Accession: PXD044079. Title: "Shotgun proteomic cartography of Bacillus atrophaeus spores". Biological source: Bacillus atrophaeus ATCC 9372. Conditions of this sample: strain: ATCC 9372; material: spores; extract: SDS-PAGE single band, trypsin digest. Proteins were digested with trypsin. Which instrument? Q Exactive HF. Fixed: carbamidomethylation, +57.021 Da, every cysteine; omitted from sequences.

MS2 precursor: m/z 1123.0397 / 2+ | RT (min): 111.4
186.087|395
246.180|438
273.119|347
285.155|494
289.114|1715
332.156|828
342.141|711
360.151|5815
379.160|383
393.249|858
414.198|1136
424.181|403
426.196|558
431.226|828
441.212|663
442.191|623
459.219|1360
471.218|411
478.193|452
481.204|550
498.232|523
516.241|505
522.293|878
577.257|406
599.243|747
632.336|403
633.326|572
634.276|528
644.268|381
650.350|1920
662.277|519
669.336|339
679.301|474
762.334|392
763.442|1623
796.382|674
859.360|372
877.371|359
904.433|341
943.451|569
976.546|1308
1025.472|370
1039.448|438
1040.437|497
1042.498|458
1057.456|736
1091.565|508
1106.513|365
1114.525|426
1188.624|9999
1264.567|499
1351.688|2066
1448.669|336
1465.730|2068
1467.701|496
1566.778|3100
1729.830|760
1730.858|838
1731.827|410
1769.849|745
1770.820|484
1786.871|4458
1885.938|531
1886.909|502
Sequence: SSNAVGYTNYPDNVIQEFVK
Probability correct: 99%
Modified residues: none
Elemental formula: C100H149N25O34
Calculated monoisotopic mass: 2244.0699 Da
Matched intensity: 79%
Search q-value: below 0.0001
Protein match: Pyruvate carboxylase (BATR1942_05205, A0ABM5LVT0)
Location: 617-636
Order not shown by the fragments: S1-N3, N13-I15, V19-K20
Annotated peaks: NA internal at 186.087; y2 at 246.180; SNA internal at 273.119; NAV internal at 285.155; b3 at 289.114; a4 at 332.156; b4-H2O at 342.141; b4 at 360.151; YTN internal at 379.160; y3 at 393.249; PDNV internal at 426.196; a5 at 431.226; b5-H2O at 441.212; b5-NH3 at 442.191; b5 at 459.219; b6-H2O at 498.232; b6 at 516.241; y4 at 522.293; y5-H2O at 632.336; y5-NH3 at 633.326; y5 at 650.350; b7-NH3 at 662.277; b7 at 679.301; b8-H2O at 762.334; b9-NH3 at 877.371; y8 at 976.546; b10-H2O at 1039.448; b10-NH3 at 1040.437; b10 at 1057.456; y9 at 1091.565; precursor-NH3++ at 1114.525; y10 at 1188.624; y11 at 1351.688; y12 at 1465.730; y13 at 1566.778; y14 at 1729.830; y15-NH3 at 1769.849; y15 at 1786.871; y16 at 1885.938